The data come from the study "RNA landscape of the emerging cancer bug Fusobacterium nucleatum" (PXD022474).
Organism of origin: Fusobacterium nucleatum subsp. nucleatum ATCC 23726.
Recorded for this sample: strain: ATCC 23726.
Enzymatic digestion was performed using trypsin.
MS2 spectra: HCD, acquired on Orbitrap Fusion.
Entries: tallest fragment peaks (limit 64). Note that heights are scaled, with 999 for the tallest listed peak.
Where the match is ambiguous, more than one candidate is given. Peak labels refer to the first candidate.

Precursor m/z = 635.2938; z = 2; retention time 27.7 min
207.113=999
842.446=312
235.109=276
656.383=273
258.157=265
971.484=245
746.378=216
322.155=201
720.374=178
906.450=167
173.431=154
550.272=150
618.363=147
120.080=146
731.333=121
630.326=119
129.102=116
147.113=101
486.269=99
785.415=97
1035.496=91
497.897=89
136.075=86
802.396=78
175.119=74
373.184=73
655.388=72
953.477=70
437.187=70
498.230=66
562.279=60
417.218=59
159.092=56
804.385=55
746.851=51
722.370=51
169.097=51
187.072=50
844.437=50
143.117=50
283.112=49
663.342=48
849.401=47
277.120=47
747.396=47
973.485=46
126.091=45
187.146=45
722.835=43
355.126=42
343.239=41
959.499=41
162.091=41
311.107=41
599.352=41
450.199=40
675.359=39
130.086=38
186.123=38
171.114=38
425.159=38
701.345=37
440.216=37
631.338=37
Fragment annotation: immonium F = 120.080, y1 = 175.119, a2 = 207.113, b2 = 235.109, y2-CH4SO = 258.157, y2 = 322.155, y3-CH4SO = 373.184, y3 = 437.187, y4-CH4SO = 486.269, y4 = 550.272, y5-CH4SO = 599.352, y5 = 663.342, y6 = 720.374, y7-CH4SO = 785.415, y8-CH4SO = 842.446, y7 = 849.401, y8 = 906.450, y9-CH4SO = 971.484, y9 = 1035.496
What it could be: {"SFEGEGILDM(+15.99)R": "99%"}
PTMs: oxidation on M10
Elemental formula: C53H84N14O20S
Theoretical neutral mass: 1268.5707 Da
Precursor mass error: +1.8 ppm
Backbone bonds with an ion: 9 of 10
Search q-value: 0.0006
Source protein: ATPase AAA-type core domain-containing protein (HMPREF0397_1131, D5RD46)
Location: 12-22
Protein's organism: Fusobacterium nucleatum
Precursor neutral mass: 1268.573 Da
Residues the ladder does not order: S1-F2